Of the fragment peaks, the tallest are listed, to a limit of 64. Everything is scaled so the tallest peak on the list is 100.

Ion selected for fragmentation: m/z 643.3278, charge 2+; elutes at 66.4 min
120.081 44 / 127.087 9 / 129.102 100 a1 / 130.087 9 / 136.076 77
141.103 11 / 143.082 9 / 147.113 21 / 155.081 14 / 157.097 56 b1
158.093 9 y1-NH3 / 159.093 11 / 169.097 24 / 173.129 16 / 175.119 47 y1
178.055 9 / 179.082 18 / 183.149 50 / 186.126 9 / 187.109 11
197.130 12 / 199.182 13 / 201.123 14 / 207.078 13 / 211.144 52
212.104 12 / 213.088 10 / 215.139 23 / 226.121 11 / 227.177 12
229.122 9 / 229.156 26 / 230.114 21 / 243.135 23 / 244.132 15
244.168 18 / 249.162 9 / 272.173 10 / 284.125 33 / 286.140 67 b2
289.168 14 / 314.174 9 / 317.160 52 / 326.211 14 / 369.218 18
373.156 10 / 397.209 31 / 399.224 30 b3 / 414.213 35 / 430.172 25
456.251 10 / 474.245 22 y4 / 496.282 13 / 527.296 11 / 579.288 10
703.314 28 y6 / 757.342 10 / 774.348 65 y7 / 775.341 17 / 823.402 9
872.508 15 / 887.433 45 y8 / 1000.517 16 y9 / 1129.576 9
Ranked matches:
* [+43.0058]-IEIIANDQGNR, 85%
Elemental formula: C52H88N18O20
Monoisotopic mass: 1284.6422 Da
Backbone bonds with an ion: 7 of 10
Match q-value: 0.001
Measured neutral mass: 1284.641 Da
Order not fixed by the main ion series: N6-D7, Q8-N10

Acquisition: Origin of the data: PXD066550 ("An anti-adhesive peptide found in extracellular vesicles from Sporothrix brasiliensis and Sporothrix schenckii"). The sample derives from Sporothrix sp. Protein cleavage by trypsin. Measured on Orbitrap Exploris 480 (HCD).